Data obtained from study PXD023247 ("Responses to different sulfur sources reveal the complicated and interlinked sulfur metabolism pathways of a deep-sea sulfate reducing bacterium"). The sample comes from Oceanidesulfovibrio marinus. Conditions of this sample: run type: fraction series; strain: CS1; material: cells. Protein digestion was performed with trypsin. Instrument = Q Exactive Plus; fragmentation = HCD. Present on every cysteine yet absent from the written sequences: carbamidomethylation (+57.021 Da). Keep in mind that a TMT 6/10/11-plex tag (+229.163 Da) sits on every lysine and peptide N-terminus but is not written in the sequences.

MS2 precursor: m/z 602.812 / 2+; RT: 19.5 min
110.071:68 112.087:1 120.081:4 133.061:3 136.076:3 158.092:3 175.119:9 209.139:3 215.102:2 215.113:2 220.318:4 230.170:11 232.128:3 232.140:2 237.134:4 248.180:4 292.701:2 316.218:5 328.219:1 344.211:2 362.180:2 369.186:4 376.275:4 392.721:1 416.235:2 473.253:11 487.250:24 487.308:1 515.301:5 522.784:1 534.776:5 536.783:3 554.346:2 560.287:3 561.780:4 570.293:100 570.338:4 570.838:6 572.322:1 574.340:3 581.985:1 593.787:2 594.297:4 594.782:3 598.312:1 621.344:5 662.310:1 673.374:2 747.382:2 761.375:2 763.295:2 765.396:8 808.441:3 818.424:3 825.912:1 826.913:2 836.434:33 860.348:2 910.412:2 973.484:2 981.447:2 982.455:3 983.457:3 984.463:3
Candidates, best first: {"YLDGSAHVN": 0.95}
Modified residues: only the fixed ones
Formula: C50[13C]4H82N13[15N]O17
Share of listed intensity explained: 45%
Source protein: Type I-E CRISPR-associated protein Cse2/CasB (casB, A0ABX6NBQ0)
Protein positions: 132-140
Measured neutral mass: 1203.609 Da
Stretches of unproven order: Y1-D3, G4-S5
Identified fragments: 133.06 [y1 +N] | 232.13 [y2 +V] | 369.19 [y3 +H] | 621.34 [b3 +YLD] | 765.40 [b5 +GS] | 836.43 [b6 +A] | 973.48 [b7 +H] | 487.25 [b7 2+] | 536.78 [b8 2+ +V] | 215.10 [y2-NH3] | 747.38 [b5-H2O] | 818.42 [b6-H2O] | 808.44 [a6] | 594.30 [precursor-NH3 2+] | 209.14 [int(HV-CO)] | 237.13 [int(HV)] | 110.07 [imm H] | 136.08 [imm Y] | 230.17 [cleaved tag]